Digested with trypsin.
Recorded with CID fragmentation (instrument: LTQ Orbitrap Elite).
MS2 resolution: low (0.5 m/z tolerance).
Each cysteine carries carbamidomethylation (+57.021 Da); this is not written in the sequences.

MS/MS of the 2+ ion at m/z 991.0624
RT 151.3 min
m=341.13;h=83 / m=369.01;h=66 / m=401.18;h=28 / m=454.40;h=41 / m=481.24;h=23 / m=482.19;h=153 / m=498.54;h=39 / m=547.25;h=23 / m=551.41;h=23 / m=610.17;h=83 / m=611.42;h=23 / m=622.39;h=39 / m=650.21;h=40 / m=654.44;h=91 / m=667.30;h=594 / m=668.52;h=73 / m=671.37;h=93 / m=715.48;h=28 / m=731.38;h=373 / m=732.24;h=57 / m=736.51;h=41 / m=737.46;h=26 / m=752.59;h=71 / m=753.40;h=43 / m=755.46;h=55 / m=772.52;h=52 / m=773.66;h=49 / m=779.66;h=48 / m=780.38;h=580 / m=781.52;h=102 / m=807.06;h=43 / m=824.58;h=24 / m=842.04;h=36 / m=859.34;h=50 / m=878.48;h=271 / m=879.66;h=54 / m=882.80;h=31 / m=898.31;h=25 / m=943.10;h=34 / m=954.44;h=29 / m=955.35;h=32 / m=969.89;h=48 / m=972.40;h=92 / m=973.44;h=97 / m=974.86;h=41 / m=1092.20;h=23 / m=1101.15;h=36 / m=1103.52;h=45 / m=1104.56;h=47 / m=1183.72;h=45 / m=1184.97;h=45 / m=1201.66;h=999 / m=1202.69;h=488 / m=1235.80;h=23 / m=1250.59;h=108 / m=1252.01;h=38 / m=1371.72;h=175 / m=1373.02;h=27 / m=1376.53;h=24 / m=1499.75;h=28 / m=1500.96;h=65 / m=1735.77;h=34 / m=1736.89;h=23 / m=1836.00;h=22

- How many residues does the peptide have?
  Length: 19 residues.

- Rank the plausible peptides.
  [Gln->pyro-Glu]-QTGVIQGLPLLFSGNNLVK (prob. 0.99)

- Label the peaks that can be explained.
  341.13 -> a4, 369.01 -> b4, 482.19 -> b5, 610.17 -> b6, 650.21 -> b7-NH3, 667.30 -> b7, 731.38 -> y7, 732.24 -> y7 isotope, 780.38 -> b8, 781.52 -> b8 isotope, 807.06 -> y15 2+, 859.34 -> b9-H2O, 878.48 -> y8, 879.66 -> y8 isotope, 972.40 -> b10-H2O, 973.44 -> b10-NH3, 1103.52 -> b11, 1104.56 -> y10, 1183.72 -> y11-H2O, 1201.66 -> y11, 1202.69 -> y11 isotope, 1250.59 -> b12, 1371.72 -> y13, 1499.75 -> y14, 1735.77 -> b17, 1736.89 -> b17 isotope